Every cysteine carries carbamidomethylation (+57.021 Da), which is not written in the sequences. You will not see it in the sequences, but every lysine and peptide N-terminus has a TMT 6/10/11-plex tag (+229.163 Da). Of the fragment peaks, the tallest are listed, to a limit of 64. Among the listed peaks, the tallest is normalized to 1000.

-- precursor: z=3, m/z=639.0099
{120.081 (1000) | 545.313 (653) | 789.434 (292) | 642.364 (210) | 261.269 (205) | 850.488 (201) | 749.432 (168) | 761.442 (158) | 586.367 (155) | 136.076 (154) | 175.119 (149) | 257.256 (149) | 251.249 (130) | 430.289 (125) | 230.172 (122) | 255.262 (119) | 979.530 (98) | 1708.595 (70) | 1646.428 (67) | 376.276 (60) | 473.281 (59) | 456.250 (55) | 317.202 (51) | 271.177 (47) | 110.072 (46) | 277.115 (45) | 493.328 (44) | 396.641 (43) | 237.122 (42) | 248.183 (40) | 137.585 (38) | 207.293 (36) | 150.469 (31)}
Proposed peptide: SLDPFFETYINALR, probability 0.99
Modified residues: only the fixed ones
Elemental formula: C87[13C]4H136N19[15N]O25
Theoretical neutral mass: 1914.0090 Da
Intensity explained: 76%
Protein: Keratin, type II cytoskeletal 4 (Krt4, P07744)
Location: 192-205
Species: Mus musculus
Observed mass: 1914.008 Da
Ion assignments:
y(1)+	175.119
y(4)+	473.281
y(5)+	586.367
y(6)+	749.432
y(7)+	850.488
y(8)+	979.530
b(1)+	317.202
b(2)+	430.289
b(3)+	545.313
b(4)+	642.364
b(5)+	789.434
y(2)-NH3+	271.177
y(4)-NH3+	456.250
a(5)+	761.442
Imm-F	120.081
Imm-Y	136.076
tag ion	230.172

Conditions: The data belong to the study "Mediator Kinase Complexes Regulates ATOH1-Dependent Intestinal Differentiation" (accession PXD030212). Sample organism: Mus musculus. Conditions of this sample: material: small intestinal organoids. Cleaved with trypsin. Instrument of acquisition: Orbitrap Exploris 480.